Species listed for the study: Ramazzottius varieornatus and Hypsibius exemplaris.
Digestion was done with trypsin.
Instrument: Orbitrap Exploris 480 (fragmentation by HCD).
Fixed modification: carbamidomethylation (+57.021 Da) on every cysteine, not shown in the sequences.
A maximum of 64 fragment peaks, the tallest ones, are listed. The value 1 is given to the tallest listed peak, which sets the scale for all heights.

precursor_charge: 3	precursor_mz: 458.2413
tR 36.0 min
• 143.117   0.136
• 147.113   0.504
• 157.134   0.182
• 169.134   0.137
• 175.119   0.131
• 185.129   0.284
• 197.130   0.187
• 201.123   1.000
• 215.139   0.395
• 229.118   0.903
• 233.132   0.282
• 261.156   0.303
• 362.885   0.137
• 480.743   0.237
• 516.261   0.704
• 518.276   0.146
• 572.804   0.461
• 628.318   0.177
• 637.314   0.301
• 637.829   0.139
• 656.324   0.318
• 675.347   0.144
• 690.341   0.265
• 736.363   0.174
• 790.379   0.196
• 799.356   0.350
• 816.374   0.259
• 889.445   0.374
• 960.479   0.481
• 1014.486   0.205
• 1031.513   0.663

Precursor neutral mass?
1371.702 Da. Working: subtract the proton mass 1.00728 from the m/z, then multiply by 3.

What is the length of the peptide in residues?
A total of 12 residues.

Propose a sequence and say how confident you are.
VEIAAVDREENK (0.99)

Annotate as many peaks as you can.
y1+ 147.113 | int IA-CO 157.134 | int IA 185.129 | a2+ 201.123 | b2+ 229.118 | y2+ 261.156 | y8++ 480.743 | y9++ 516.261 | y10++ 572.804 | y11-H2O++ 628.318 | y11++ 637.314 | y5+ 675.347 | y6+ 790.379 | y7+ 889.445 | y8+ 960.479 | y9-NH3+ 1014.486 | y9+ 1031.513

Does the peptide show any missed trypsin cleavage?
1 in total, after R8.

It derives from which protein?
DNA topoisomerase I (RvY_08181-1, A0A1D1V7A8, Ramazzottius varieornatus), residues 697 to 708.

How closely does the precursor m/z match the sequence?
The error is +1.9 ppm relative to the theoretical m/z of 458.2404.

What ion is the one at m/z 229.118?
m/z 229.118 represents b2+, namely the first 2 residues (VE), charge 1+.